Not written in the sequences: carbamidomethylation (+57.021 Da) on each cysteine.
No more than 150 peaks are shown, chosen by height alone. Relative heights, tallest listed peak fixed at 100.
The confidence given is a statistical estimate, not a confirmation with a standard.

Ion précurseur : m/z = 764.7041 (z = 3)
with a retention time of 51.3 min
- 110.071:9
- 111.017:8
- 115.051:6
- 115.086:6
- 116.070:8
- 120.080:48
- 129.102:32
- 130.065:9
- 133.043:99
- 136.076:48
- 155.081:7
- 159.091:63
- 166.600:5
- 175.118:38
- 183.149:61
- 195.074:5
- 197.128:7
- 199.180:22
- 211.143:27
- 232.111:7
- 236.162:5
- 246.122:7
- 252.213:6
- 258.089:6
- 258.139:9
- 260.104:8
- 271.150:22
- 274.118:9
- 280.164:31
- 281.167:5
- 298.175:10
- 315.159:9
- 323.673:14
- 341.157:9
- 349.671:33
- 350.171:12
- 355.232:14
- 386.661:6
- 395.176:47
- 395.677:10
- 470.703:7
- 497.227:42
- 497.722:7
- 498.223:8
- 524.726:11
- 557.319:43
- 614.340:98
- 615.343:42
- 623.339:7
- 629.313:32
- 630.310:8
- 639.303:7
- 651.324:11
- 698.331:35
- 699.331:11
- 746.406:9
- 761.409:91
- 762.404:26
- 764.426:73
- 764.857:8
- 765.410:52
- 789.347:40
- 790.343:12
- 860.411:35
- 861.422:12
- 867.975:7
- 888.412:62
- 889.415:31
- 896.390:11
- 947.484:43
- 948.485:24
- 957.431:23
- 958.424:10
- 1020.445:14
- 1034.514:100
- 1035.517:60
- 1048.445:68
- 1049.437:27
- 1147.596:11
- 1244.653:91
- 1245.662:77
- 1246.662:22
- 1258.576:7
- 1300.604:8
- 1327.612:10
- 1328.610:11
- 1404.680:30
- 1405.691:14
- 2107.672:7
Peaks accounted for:
175.118: y1+
557.319: y4+
614.340: y5+
761.409: y6+
947.484: y7+
1034.514: y8+
1147.596: y9+
1244.653: y10+
1404.680: y11+
271.150: b2+
258.139: b4++
629.313: b5+
315.159: b5++
789.347: b6+
395.176: b6++
888.412: b7+
1048.445: b8+
524.726: b8++
1258.576: b10+
386.661: b6-NH3++
1327.612: b11-H2O+
860.411: a7+
1020.445: a8+
155.081: internal GP
183.149: internal PL-CO
211.143: internal PL
232.111: internal CV-CO
246.122: internal SW-CO
258.089: internal CP
260.104: internal CV
274.118: internal SW
280.164: internal PLS-H2O
298.175: internal PLS
341.157: internal GPW
120.080: imm(F)
133.043: imm(C(cam))
159.091: imm(W)
281.167: internal PLS-H2O isotope
395.677: b6++ isotope
615.343: y5+ isotope
861.422: a7+ isotope
889.415: b7+ isotope
948.485: y7+ isotope
1035.517: y8+ isotope
1245.662: y10+ isotope
1246.662: y10+ 2nd isotope
1328.610: b11-H2O+ isotope
1405.691: y11+ isotope
Top candidate: RNPFNCVCPLSWFGPWVR
Estimated confidence: 0.99
Calculated monoisotopic mass: 2291.0881 Da | Precursor error: +1.0 ppm | From protein: Vasorin (VASN, Q6EMK4) | Protein's organism: Homo sapiens | Order not shown by the fragments: R1-N2, P3-F4, P15-V17

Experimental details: The specimen is from Homo sapiens. Recorded for this sample: material: urine; clinical group: healthy; extract: protein fraction (ultrafiltration retentate, digested); fraction: fraction 7-9; method: LC-MS/MS, Q Exactive. The fragments were produced by HCD.